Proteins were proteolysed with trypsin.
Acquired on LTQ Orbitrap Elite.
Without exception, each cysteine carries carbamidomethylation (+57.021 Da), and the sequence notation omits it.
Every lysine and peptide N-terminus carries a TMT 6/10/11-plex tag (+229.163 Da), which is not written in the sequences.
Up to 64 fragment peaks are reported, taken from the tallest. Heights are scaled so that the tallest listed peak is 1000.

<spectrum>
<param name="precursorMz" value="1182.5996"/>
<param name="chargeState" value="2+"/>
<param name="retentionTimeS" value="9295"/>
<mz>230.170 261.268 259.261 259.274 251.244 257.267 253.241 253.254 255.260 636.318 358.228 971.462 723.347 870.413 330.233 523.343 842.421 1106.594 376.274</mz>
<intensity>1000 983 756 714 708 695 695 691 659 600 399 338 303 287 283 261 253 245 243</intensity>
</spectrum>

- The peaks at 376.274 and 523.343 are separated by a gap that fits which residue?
  Subtraction gives 147.069, which matches the residue mass of phenylalanine (F) (147.068).

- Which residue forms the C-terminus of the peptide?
  K, lysine.

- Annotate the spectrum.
  376.274 [y1], 523.343 [y2], 1106.594 [y8], 358.228 [b1], 636.318 [b3], 723.347 [b4], 870.413 [b5], 971.462 [b6], 330.233 [a1], 842.421 [a5], 230.170 [tag ion]

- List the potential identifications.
  1) QYDSFTWTPDQSGVFK - high, 99%

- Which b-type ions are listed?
  b1, b3, b4, b5 and b6.